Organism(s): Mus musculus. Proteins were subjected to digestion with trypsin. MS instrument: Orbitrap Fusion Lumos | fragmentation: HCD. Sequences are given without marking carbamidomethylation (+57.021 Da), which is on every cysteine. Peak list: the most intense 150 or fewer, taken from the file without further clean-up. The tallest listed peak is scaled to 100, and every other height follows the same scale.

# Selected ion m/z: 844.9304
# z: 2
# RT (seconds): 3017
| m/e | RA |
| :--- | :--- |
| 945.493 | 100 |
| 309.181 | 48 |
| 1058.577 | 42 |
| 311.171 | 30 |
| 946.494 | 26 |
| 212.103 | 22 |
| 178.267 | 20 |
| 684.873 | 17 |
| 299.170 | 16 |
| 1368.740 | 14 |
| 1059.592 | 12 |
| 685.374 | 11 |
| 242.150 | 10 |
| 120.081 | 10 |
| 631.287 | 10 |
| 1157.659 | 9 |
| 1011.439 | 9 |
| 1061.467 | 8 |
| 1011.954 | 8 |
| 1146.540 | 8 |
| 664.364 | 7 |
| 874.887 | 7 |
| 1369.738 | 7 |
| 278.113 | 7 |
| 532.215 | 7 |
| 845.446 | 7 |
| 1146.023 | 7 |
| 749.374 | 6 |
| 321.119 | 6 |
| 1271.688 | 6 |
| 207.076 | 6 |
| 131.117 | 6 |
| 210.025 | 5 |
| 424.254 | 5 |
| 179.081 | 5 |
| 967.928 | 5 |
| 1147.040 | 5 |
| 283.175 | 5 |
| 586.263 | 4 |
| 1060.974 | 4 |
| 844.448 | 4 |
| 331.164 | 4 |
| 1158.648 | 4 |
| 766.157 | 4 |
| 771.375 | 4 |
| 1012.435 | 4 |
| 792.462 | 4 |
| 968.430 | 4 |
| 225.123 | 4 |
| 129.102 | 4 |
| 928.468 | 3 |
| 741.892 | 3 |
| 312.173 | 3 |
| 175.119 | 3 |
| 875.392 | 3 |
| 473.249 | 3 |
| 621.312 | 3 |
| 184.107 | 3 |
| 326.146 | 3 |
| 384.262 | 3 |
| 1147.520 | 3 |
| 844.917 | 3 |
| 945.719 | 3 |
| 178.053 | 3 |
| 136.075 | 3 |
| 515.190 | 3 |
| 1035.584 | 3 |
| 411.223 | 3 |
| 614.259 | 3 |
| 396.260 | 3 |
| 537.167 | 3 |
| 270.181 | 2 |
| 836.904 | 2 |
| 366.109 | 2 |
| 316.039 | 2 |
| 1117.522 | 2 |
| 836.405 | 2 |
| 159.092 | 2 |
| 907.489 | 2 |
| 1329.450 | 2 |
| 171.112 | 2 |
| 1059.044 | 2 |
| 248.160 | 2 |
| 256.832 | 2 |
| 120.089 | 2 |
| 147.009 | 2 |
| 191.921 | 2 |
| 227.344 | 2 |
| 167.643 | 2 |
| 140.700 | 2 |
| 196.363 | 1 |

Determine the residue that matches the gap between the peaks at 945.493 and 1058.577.
It works out to 113.084, which fits leucine or isoleucine (L/I) (residue mass 113.084).

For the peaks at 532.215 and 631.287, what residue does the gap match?
The gap is 99.072, which matches valine (V), residue mass 99.068.

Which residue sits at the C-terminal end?
Arginine (R)

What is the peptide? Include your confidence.
(carb)-YNPNVLPVQCTGKR
Confidence: probable, 85%
Other possibilities: none of these, unlikely, 15%

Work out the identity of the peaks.
imm(Y) at 136.075, y1 at 175.119, a1 at 179.081, NP-CO internal at 184.107, b1 at 207.076, NP internal at 212.103, PNV internal at 311.171, PNV internal M+1 at 312.173, b2 at 321.119, NPN internal at 326.146, PNVL internal at 424.254, y8++ at 473.249, b4-NH3 at 515.190, b4 at 532.215, PVQCT internal at 586.263, b5-NH3 at 614.259, y5 at 621.312, b5 at 631.287, y12++ at 684.873, y12++ M+1 at 685.374, y13++ at 741.892, y6 at 749.374, y8-NH3 at 928.468, y8 at 945.493, y8 M+1 at 946.494, y9 at 1058.577, y11 at 1271.688, y12 at 1368.740, y12 M+1 at 1369.738

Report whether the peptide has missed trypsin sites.
Missed sites: 1, after K13.